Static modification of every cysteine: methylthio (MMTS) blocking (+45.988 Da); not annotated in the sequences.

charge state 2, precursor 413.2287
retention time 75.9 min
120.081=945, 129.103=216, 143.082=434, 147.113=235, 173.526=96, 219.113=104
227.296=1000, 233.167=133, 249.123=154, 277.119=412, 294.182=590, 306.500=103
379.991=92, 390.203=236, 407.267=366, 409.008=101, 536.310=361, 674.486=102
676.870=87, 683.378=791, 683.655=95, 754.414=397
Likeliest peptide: AAFELFK
Conf.: very strong
Modifications: none | Explained intensity: 74% | Bond coverage: 6 of 6 | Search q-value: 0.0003 | Order not fixed by the main ion series: none
Peaks accounted for: {"120.081": "imm. F", "129.103": "y1-H2O", "143.082": "b2", "147.113": "y1", "219.113": "internal AF", "249.123": "internal FE-CO", "277.119": "internal FE", "294.182": "y2", "390.203": "internal FEL", "407.267": "y3", "536.310": "y4", "683.378": "y5", "754.414": "y6"}

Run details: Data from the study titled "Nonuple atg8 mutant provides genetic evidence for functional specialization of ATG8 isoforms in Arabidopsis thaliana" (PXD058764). This one is from Arabidopsis thaliana. Sample details: strain: Col-0; material: seedlings, 7-day-old; extract: streptavidin pull-down of biotinylated proteins, on-bead trypsin digest. Protein digestion was performed with trypsin. Mass spectrometer Orbitrap Exploris 480, fragmentation HCD.